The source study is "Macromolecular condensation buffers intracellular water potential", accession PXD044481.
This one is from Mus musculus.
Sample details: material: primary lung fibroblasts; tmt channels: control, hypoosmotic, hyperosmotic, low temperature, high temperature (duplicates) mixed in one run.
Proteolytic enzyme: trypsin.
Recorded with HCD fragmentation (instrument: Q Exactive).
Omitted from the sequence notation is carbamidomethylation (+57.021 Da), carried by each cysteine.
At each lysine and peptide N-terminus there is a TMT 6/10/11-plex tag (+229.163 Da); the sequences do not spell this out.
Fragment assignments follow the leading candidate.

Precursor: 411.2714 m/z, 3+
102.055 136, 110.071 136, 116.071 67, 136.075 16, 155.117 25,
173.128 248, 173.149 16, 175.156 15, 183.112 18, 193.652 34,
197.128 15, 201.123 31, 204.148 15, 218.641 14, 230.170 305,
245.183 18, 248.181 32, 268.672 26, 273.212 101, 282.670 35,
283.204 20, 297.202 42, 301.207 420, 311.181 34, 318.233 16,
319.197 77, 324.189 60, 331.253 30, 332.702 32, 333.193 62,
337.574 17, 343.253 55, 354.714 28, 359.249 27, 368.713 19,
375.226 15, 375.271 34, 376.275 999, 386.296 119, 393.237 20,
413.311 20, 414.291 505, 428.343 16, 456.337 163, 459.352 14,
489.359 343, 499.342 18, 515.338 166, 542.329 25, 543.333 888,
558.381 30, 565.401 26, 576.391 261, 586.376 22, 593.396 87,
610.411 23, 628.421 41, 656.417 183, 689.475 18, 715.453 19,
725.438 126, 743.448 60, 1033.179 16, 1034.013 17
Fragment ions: [(376.275, "y1"), (489.359, "y2"), (245.183, "y2^2"), (576.391, "y3"), (689.475, "y4"), (301.207, "b1"), (414.291, "b2"), (543.333, "b3"), (656.417, "b4"), (743.448, "b5"), (359.249, "y1-NH3"), (558.381, "y3-H2O"), (725.438, "b5-H2O"), (273.212, "a1"), (386.296, "a2"), (515.338, "a3"), (628.421, "a4"), (715.453, "a5"), (173.128, "int(LS-CO)"), (183.112, "int(LS-H2O)"), (201.123, "int(LS)"), (102.055, "immonium E"), (230.170, "tag ion")]
First choice: AIELSLK
Chance of being right: 98%
Elemental formula: C51[13C]8H104N10[15N]2O15 | Theoretical neutral mass: 1230.7953 Da | Explained intensity: 78% | Bonds covered: 6 of 6 | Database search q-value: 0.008 | Protein: Signal transducing adapter molecule 1 (Stam, P70297) | Protein positions: 179-185 | Order not fixed by the main ion series: none